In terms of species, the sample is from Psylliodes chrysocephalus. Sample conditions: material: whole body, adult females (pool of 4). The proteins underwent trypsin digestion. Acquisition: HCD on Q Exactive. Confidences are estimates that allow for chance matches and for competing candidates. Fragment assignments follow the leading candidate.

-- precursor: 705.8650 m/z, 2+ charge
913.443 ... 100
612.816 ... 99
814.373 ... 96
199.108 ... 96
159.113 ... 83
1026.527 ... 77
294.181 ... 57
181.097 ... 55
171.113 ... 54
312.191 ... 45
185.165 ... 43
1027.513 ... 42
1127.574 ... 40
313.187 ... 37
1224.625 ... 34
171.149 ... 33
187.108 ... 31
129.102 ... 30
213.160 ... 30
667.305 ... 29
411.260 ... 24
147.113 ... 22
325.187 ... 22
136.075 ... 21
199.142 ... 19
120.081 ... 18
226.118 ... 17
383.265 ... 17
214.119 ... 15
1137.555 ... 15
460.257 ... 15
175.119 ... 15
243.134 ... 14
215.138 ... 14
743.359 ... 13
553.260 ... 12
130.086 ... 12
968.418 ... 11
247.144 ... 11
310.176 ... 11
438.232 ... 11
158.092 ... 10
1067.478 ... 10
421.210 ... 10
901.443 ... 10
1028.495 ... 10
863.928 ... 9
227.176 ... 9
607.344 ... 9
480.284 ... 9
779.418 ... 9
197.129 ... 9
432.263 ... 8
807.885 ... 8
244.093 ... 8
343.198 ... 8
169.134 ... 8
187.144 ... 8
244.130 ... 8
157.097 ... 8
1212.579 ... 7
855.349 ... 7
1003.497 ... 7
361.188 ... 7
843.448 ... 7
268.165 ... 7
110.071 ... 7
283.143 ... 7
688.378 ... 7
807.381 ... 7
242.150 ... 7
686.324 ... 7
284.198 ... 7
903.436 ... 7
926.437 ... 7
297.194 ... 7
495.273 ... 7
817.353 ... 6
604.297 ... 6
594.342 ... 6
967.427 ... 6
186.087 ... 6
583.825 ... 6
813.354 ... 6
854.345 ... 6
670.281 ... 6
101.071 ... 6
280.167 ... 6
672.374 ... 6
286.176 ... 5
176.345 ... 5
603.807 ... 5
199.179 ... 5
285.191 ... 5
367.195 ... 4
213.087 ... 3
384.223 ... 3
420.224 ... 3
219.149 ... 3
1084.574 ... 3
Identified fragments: 913.443 = y7, 612.816 = y10^2+, 814.373 = y6, 159.113 = a2, 1026.527 = y8, 294.181 = internal PTI-H2O, 312.191 = internal PTI, 1127.574 = y9, 1224.625 = y10, 187.108 = b2, 129.102 = y1-H2O, 667.305 = y5, 411.260 = internal VPTI, 147.113 = y1, 136.075 = imm(Y), 120.081 = imm(F), 553.260 = y4, 130.086 = y1-NH3, 310.176 = y2, 438.232 = y3, 421.210 = y3-NH3, 480.284 = b5-H2O, 361.188 = internal VFN, 101.071 = imm(Q), 672.374 = internal PTIVFN, 603.807 = y10-H2O^2+, 367.195 = b4-H2O, 420.224 = y3-H2O
Candidates, best first: {"SVPTIVFNDQYK": "99%"}
Modified residues: none; Monoisotopic mass: 1409.7191 Da; Error: -2.6 ppm; Backbone bonds with an ion: 10 of 11; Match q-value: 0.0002; From protein: Uncharacterized protein (PSYICH_LOCUS8312, A0A9P0CSY9); Location: 191-202; Taxon: Psylliodes chrysocephalus; Precursor neutral mass: 1409.715 Da